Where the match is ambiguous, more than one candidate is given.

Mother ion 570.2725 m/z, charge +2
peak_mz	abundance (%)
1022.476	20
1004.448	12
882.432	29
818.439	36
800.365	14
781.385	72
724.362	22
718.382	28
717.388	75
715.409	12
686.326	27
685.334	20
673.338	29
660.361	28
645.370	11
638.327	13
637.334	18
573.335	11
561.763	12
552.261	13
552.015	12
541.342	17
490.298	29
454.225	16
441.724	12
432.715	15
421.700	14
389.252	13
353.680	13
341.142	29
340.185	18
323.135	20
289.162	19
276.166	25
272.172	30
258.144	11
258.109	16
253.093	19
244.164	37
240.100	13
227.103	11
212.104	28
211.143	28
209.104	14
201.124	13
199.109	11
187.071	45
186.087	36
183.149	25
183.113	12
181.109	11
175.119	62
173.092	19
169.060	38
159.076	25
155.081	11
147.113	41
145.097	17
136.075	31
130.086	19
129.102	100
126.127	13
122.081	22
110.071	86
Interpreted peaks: y1 (175.12) | y2 (276.17) | y3 (389.25) | y4 (490.30) | y5 (637.33) | y6 (724.36) | y7 (781.39) | y8 (882.43) | y8^2+ (441.72) | b2 (187.07) | b3 (258.11) | y5-64 (573.34) | y6-18^2+ (353.68) | y7-64 (717.39) | y8-64 (818.44) | y8-18^2+ (432.72) | b2-18 (169.06) | b3-18 (240.10) | b4-18 (341.14) | a2 (159.08) | precursor-17^2+ (561.76)
Proposed peptide: EGATGSM[Oxidation]TLTR (0.99)
Mods: oxidation on M7
Formula: C44H78N14O19S
Calculated mass: 1138.5288 Da
Intensity explained: 38%
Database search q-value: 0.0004
Order not shown by the fragments: E1-G2

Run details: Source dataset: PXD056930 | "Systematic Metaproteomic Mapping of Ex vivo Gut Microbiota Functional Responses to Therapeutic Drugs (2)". Peptides were generated by digestion with trypsin. These are HCD spectra acquired on Orbitrap Exploris 480.